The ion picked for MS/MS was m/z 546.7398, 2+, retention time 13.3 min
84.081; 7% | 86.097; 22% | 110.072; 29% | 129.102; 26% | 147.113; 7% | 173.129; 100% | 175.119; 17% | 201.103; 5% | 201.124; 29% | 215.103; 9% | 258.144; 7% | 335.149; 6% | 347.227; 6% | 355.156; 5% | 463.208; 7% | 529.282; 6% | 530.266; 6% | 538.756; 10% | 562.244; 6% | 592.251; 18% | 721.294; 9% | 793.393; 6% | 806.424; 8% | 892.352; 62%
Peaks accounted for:
y1 175.119
y2 335.149
y3 463.208
y4 592.251
y5 721.294
y7 892.352
b2 201.124
b3 258.144
a2 173.129
L/I immonium 86.097
Interpretation: SLGNEEQC[Carbamidomethyl]R (secure)
Formula: C41H69N15O18S
Monoisotopic mass: 1091.4666 Da
Bond coverage: 7 of 8
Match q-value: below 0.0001
Protein's organism: Nasonia vitripennis
Neutral mass: 1091.465 Da

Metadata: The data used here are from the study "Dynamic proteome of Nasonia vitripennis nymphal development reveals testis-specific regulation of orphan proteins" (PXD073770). This sample is of Nasonia vitripennis origin. Enzymatic digestion was performed using trypsin. Instrument of acquisition: Q Exactive HF.